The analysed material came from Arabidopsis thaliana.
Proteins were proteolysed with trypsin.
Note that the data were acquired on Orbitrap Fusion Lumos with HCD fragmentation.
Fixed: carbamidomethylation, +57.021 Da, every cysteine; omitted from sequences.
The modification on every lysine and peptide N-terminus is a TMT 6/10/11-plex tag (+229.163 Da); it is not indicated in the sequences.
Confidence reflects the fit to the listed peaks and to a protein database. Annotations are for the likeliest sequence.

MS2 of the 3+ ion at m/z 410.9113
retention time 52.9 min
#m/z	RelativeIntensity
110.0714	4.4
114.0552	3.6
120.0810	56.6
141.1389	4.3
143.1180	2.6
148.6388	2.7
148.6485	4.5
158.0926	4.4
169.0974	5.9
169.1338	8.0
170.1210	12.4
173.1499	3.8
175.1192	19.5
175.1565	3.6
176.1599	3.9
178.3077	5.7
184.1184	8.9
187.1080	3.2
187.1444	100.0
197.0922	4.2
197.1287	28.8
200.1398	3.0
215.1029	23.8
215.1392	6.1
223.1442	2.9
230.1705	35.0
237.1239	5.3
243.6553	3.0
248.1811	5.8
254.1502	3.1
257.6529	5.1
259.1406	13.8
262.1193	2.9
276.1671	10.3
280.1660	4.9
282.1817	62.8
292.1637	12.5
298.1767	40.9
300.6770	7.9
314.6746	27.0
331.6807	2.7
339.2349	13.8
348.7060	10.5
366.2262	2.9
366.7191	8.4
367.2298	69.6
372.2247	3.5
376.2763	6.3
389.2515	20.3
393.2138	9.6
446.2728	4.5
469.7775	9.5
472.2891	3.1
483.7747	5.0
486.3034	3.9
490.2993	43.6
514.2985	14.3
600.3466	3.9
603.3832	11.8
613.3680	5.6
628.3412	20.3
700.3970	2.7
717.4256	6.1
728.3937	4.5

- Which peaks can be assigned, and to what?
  {"y1 +R": 175.1192, "y2 +T": 276.1671, "y3 +L": 389.2515, "y4 +T": 490.2993, "y5 +I": 603.3832, "y6 +N": 717.4256, "b1 +H": 367.2298, "b1(2+)": 184.1184, "b2 +F": 514.2985, "b2(2+)": 257.6529, "b3 +N": 628.3412, "b3(2+)": 314.6746, "y1-NH3": 158.0926, "y2-NH3": 259.1406, "y3-NH3": 372.2247, "y4-H2O": 472.2891, "y6-NH3": 700.3970, "a1": 339.2349, "a2": 486.3034, "a3": 600.3466, "int. IT-CO": 187.1444, "int. IT-H2O": 197.1287, "int. IT": 215.1392, "int. FN": 262.1193, "imm(H)": 110.0714, "imm(F)": 120.0810, "intact tag": 230.1705}

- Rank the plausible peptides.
  HFNITLTR (near certain)

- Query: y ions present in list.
  y1, y2, y3, y4, y5 and y6.